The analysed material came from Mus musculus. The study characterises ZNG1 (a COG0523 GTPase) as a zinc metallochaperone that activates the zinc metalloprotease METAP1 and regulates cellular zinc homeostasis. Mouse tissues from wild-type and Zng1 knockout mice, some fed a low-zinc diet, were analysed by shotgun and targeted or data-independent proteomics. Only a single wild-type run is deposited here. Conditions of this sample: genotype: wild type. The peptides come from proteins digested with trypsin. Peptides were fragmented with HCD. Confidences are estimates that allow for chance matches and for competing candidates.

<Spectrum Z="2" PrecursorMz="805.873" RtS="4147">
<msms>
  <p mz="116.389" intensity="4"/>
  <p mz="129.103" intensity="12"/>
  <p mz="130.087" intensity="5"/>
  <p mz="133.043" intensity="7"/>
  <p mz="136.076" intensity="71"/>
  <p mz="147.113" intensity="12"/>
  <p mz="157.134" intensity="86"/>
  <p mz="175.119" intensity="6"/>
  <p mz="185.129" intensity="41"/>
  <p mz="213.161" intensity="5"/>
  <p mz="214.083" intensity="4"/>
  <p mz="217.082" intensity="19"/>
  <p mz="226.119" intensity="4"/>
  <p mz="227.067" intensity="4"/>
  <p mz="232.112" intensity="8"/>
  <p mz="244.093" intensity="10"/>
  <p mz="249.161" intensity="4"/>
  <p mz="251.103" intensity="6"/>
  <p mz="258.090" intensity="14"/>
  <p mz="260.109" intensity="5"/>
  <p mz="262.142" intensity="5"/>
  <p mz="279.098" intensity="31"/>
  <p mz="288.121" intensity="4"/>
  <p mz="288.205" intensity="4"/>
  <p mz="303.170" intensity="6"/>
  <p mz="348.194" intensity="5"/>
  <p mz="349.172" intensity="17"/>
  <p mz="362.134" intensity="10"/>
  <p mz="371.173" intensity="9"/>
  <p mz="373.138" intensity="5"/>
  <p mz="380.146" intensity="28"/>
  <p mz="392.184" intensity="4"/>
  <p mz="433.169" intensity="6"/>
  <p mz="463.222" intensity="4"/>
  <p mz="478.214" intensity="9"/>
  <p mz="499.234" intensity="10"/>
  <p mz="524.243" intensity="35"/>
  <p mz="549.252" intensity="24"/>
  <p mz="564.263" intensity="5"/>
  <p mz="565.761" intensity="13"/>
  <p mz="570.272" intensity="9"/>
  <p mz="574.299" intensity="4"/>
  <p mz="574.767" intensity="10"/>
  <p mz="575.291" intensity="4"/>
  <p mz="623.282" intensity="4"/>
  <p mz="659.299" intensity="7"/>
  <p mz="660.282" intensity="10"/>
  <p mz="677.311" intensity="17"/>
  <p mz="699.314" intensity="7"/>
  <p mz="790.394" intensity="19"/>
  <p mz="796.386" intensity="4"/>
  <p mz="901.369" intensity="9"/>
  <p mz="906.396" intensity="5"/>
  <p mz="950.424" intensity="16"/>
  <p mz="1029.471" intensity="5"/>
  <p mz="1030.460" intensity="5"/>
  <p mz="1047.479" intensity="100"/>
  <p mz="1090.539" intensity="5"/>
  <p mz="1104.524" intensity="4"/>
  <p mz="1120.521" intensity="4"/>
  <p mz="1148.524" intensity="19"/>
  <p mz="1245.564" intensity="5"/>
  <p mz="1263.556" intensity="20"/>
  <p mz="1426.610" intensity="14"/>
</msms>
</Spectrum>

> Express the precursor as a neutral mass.
By the relation M = (m/z − 1.00728) × 2, M is 1609.731 Da.

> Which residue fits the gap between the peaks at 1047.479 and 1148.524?
A difference of 101.045 is observed; it matches threonine (T), residue mass 101.048.

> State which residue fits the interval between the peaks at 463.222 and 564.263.
The peaks are 101.041 apart, matching threonine (T) with residue mass 101.048.

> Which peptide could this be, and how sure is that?
AIYDTPC[Carbamidomethyl]IQAESDK
Probability: 99%

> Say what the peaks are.
129.103 y(1)-H2O | 130.087 y(1)-NH3 | 133.043 immonium C(cam) | 136.076 immonium Y | 147.113 y(1) | 157.134 a(2) | 185.129 b(2) | 217.082 DT internal | 251.103 YD-CO internal | 258.090 PC[Carbamidomethyl] internal | 262.142 y(2) | 279.098 YD internal | 288.121 AES internal | 348.194 b(3) | 349.172 y(3) | 362.134 YDT-H2O internal | 371.173 PC[Carbamidomethyl]I internal | 380.146 YDT internal | 392.184 IYD internal | 463.222 b(4) | 478.214 y(4) | 499.234 PC[Carbamidomethyl]IQ internal | 524.243 y(9)^2 | 549.252 y(5) | 564.263 b(5) | 565.761 y(10)-H2O^2 | 570.272 PC[Carbamidomethyl]IQA internal | 574.767 y(10)^2 | 659.299 y(6)-H2O | 660.282 y(6)-NH3 | 677.311 y(6) | 699.314 PC[Carbamidomethyl]IQAE internal | 790.394 y(7) | 950.424 y(8) | 1029.471 y(9)-H2O | 1030.460 y(9)-NH3 | 1047.479 y(9) | 1148.524 y(10) | 1263.556 y(11) | 1426.610 y(12)

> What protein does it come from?
26S proteasome non-ATPase regulatory subunit 12 (Psmd12, Q9D8W5), residues 249 to 262.

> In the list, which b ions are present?
b2, b3, b4 and b5.

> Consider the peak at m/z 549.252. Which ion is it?
At m/z 549.252 the ion is y(5), which denotes the last 5 residues (AESDK), charge 1+.

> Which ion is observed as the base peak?
The ion at m/z 1047.479 is y(9), corresponding to the last 9 residues (PCIQAESDK), charge 1+.